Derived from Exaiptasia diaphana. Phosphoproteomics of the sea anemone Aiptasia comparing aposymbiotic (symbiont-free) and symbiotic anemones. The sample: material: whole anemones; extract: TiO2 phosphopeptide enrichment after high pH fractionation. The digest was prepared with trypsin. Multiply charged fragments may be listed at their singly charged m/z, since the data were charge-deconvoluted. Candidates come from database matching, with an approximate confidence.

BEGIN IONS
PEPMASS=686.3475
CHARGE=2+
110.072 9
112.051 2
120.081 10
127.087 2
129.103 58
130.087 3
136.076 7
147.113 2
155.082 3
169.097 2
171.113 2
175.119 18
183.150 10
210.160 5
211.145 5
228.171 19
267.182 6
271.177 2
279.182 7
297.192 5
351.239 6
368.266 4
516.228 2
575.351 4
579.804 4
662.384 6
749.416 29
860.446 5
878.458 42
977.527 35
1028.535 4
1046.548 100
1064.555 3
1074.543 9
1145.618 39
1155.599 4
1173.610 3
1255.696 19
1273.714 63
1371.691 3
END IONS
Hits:
1. KVS(ph)VESSSSLLR (prob. 0.99)
Modifications: phosphorylation on S3; Molecular formula: C54H99N16O23P; Bonds covered: 7 of 11; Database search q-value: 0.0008; From protein: Rap-GAP domain-containing protein (A0A913YFM2); Taxon: Exaiptasia diaphana; Neutral mass: 1370.680 Da
Assignments: 1046.55 (y(10)-H3PO4); 878.46 (y(8)); 1145.62 (y(11)-H3PO4); 977.53 (y(9)); 749.42 (y(7)); 228.17 (b(2)); 175.12 (y(1)); 662.38 (y(6)); 297.19 (b(3)-H3PO4); 860.45 (y(8)-H2O); 210.16 (b(2)-H2O); 211.15 (b(2)-NH3); 575.35 (y(5)); 1371.69 (precursor); 271.18 (y(2)-NH3)